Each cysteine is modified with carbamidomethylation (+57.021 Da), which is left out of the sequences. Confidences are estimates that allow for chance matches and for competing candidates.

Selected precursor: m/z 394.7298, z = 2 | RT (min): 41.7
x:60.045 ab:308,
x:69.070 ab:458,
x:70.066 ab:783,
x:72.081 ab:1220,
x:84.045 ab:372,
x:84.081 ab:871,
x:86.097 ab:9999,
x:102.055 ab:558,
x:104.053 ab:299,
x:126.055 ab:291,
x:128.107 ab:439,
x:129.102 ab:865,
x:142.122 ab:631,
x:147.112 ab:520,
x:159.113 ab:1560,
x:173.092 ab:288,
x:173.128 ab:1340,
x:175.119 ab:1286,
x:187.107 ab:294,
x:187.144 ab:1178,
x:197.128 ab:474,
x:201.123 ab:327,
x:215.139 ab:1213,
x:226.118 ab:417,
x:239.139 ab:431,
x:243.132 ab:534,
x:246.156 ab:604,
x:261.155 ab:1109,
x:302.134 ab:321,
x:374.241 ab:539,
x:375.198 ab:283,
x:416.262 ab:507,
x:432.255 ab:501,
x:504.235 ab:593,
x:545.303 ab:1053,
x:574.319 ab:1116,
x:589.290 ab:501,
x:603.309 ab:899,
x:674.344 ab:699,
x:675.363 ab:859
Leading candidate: ITAELNK
Conf.: 0.99
Intensity explained: 57%
Backbone bonds with an ion: 5 of 6
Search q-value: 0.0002
Source protein: Microtubule cross-linking factor 3 (Mtcl3, Q6NZL0)
Observed mass: 787.445 Da
Peak labels: {"84.045": "imm(E-H2O)", "84.081": "imm(K-NH3)", "86.097": "imm(L/I)", "102.055": "imm(E)", "129.102": "y1-H2O", "147.112": "y1", "173.092": "int(TA)", "187.144": "a2", "197.128": "b2-H2O", "215.139": "b2", "243.132": "int(EL)", "261.155": "y2", "302.134": "int(TAE)", "374.241": "y3", "574.319": "y5", "675.363": "y6"}

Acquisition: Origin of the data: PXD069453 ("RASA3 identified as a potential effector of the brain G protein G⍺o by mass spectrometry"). The sample analysed here came from Mus musculus. The sample: material: whole brain lysate immunoprecipitate; treatment: control IgG IP; extract: gel plug in-gel tryptic digest. Digestion enzyme: trypsin. The fragmentation method was HCD, and the measurements were made on Q Exactive Plus.